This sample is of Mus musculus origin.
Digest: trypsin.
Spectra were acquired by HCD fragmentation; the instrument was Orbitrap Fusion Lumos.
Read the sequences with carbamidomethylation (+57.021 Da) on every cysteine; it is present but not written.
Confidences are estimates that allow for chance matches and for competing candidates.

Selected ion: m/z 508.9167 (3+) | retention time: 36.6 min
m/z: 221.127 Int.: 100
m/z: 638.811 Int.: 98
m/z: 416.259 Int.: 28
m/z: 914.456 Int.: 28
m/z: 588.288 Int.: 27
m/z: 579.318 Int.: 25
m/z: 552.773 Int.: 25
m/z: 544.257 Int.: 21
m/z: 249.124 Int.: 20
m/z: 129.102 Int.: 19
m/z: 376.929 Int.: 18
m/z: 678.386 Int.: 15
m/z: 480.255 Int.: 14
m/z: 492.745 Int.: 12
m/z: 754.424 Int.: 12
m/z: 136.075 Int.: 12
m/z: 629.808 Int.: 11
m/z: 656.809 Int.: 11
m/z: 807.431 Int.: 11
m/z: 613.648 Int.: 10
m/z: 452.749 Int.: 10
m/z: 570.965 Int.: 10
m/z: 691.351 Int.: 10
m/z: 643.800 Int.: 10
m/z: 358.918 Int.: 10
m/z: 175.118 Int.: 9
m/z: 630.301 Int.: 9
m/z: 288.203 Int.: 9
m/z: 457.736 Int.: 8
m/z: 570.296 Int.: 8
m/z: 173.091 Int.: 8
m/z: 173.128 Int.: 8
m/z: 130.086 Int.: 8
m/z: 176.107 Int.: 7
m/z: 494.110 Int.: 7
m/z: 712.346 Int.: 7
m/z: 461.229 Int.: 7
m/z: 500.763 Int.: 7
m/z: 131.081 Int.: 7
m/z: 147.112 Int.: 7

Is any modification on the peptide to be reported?
Yes, it bears oxidation to kynurenine on W5.

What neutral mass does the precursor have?
Mass (neutral) 1523.728 Da, computed as (m/z − 1.00728) × 3.

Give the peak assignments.
y1 +K at 147.11 | y6 at 754.42 | y7 +C at 914.46 | y7^2 at 457.74 | y8^2 +W[+3.9949] at 552.77 | y9^2 +A at 588.29 | y10^2 +T at 638.81 | y11^2 +F at 712.35 | b2 +TF at 249.12 | y1-H2O at 129.10 | y1-NH3 at 130.09 | y8-NH3^2 at 544.26 | y10-H2O^2 at 629.81 | y10-NH3^2 at 630.30 | a2 at 221.13 | int TA at 173.09

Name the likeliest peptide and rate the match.
TFTAW[+3.9949]CNSHLRK
P(correct): 90%

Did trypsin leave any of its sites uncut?
Missed cleavages: 1; C-terminal to R11.

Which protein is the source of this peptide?
Alpha-actinin-1 (Actn1, Q7TPR4), residues 36 to 47; the same sequence is also encoded elsewhere (other genes: 3).